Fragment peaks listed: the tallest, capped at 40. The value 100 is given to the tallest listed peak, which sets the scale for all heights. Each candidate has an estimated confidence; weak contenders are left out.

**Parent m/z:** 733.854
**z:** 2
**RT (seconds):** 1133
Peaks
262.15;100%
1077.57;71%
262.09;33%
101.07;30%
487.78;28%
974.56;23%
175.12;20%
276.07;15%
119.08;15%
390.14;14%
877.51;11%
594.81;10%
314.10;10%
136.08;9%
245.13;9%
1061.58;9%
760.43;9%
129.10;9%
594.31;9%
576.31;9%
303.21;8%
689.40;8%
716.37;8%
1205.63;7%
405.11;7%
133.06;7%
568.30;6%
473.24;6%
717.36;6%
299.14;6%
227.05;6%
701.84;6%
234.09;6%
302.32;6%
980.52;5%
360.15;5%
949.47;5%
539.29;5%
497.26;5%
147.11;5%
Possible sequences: {"TC[Carbamidomethyl]QPGYALSADRK": "99%"}
Chemical formula: C61H99N19O21S | Explained intensity: 44% | Bonds covered: 8 of 12
Peak annotations: [(101.07, "imm(Q)"), (129.10, "y1-H2O"), (136.08, "imm(Y)"), (147.11, "y1"), (234.09, "a2"), (262.09, "b2"), (303.21, "y2"), (390.14, "b3"), (539.29, "y10 2+"), (576.31, "y5"), (594.31, "y11-H2O 2+"), (594.81, "y11-NH3 2+"), (689.40, "y6"), (760.43, "y7"), (980.52, "y9"), (1077.57, "y10"), (1205.63, "y11")]

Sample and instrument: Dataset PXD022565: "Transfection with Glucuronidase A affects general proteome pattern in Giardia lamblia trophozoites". The material is from Giardia duodenalis assemblage B. Recorded for this sample: strain: WBC6; material: trophozoites; genotype: wild type (untransfected); medium: modified TYI-S-33. Protease: trypsin. How were the spectra acquired? On Q Exactive HF, using HCD.